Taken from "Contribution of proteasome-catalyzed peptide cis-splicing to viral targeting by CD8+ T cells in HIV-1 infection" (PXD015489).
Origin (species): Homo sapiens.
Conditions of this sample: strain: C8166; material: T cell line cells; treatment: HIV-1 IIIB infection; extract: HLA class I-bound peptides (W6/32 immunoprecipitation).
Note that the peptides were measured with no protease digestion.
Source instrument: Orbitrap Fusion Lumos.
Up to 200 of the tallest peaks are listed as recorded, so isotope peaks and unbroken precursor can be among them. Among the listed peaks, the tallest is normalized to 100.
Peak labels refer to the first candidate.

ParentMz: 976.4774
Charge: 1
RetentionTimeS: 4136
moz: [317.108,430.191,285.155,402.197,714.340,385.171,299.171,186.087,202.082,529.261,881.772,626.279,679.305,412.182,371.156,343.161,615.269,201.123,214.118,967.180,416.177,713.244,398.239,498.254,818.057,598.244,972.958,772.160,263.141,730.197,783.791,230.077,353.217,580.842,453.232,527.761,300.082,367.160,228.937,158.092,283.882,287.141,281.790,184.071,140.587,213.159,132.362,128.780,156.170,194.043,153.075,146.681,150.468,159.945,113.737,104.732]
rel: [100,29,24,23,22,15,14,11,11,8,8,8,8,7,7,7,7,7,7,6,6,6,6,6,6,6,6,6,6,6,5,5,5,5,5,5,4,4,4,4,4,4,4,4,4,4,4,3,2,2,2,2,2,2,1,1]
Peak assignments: 263.141 y2 +IM | 202.082 b2 +SN | 317.108 b3 +D | 430.191 b4 +I | 529.261 b5 +V | 714.340 b7 +NA | 412.182 b4-H2O | 626.279 b6-NH3 | 402.197 a4 | 285.155 int. VNA | 299.171 int. NAI | 343.161 int. NDI | 398.239 int. IVNA
Best match: SNDIVNAIM
Reliability: 0.98
Modified residues: none
Chemical formula: C40H69N11O15S
Precursor mass error: +0.6 ppm
Matched intensity: 55%
Measured neutral mass: 975.470 Da